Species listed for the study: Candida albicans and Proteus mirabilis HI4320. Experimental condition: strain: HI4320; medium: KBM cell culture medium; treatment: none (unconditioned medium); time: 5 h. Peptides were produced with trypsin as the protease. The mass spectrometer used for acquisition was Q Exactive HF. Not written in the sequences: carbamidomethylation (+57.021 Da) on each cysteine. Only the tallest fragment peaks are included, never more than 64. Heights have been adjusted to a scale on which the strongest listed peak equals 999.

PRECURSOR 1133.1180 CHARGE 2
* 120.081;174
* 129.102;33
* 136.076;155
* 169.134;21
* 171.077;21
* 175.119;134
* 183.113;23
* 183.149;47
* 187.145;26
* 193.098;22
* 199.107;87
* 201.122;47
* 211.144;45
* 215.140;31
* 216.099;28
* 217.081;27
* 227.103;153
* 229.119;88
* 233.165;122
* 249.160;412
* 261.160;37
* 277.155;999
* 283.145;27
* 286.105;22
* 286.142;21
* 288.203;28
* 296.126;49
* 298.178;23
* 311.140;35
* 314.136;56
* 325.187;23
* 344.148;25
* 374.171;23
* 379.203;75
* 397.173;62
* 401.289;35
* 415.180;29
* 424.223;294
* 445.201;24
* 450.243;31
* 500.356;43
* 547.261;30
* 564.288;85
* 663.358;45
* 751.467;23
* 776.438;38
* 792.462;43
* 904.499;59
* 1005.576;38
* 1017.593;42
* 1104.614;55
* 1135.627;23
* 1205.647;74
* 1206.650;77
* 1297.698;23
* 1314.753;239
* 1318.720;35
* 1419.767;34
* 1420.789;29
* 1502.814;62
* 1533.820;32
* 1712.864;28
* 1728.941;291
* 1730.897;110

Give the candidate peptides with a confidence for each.
- IYFIPESTPLSLQLVNFQR 0.99

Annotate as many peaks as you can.
175.12 y1 | 450.24 y3 | 564.29 y4 | 663.36 y5 | 776.44 y6 | 904.50 y7 | 1017.59 y8 | 1104.61 y9 | 1314.75 y11 | 1728.94 y15 | 277.16 b2 | 424.22 b3 | 547.26 y4-17 | 249.16 a2 | 183.11 internal LS-18 | 183.15 internal IP-28 | 199.11 internal TP | 201.12 internal LS | 211.14 internal IP | 217.08 internal ES | 227.10 internal PE | 233.17 internal FI-28 | 261.16 internal FI | 283.15 internal YF-28 | 286.14 internal STP | 296.13 internal PES-18 | 298.18 internal PLS | 311.14 internal YF | 314.14 internal PES | 415.18 internal PEST | 120.08 immonium F | 136.08 immonium Y
Probably mixed in: LDLDTSSNTLAENVYEVILR, 2+, precursor 1133.08. Ions: 229.12 b2 | 288.20 y2 | 401.29 y3 | 500.36 y4 | 792.46 y6 | 1005.58 y8 | 1205.65 y10 | 1533.82 y13